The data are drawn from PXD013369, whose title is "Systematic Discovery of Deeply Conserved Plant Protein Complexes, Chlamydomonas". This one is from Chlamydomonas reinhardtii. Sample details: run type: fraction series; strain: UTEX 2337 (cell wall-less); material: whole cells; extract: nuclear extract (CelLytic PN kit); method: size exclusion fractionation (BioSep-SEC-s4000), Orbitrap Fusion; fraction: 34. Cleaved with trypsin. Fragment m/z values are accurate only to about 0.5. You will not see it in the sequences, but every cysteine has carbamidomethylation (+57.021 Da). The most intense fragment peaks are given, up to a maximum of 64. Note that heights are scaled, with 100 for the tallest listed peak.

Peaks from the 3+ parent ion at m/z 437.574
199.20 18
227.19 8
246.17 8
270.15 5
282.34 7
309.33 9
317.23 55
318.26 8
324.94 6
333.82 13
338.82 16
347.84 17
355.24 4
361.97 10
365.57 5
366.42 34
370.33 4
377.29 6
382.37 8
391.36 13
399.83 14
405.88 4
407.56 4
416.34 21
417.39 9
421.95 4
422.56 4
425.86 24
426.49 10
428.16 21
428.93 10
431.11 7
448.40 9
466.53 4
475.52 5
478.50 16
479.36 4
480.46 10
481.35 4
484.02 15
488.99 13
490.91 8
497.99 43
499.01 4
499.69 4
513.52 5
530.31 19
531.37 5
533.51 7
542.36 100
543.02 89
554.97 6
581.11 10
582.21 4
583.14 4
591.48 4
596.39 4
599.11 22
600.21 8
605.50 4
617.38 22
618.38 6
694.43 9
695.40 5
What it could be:
  KHDVTISNVAAR, high
Mods: none
Formula: C55H95N19O18
Share of listed intensity explained: 31%
Fragment matches:
317.23  y3
497.99  b9^2
617.38  y6
416.34  y4
530.31  y5
347.84  b6^2
338.82  b6-H2O^2
391.36  b7^2
488.99  b9-H2O^2
448.40  b8^2
694.43  b6
309.33  y6^2
246.17  y2
618.38  y6 isotope
695.40  b6 isotope
531.37  y5 isotope